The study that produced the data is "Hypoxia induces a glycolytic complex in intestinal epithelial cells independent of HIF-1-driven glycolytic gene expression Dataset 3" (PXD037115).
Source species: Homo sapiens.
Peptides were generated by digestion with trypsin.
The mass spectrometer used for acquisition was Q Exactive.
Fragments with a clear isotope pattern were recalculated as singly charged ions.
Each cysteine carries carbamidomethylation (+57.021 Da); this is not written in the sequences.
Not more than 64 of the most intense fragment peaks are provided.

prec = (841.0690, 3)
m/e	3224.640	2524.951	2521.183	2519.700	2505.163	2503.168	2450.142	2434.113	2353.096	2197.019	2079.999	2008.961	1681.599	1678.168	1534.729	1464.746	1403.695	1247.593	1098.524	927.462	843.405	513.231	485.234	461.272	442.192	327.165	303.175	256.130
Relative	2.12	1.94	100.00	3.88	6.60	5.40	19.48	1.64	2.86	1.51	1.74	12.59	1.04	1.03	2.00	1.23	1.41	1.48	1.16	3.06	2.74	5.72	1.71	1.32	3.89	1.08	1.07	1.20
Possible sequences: {"APSADAPMFVMGVNHEKYDNSLK": "90%"}
Modified residues: none
Chemical formula: C110H169N29O35S2
Theoretical neutral mass: 2520.1777 Da
Error: +2.9 ppm
Share of listed intensity explained: 82%
Backbone bonds with an ion: 10 of 22
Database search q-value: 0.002
Stretches of unproven order: P7-V10, G12-V13, N14-D19, N20-K23
Annotated peaks: b3 = 256.130, b4 = 327.165, b5 = 442.192, y4 = 461.272, a6 = 485.234, b6 = 513.231, y10 = 1247.593, y12 = 1403.695, y13 = 1534.729, y17 = 2008.961, y18 = 2079.999, y21 = 2353.096, y22 = 2450.142, precursor = 2521.183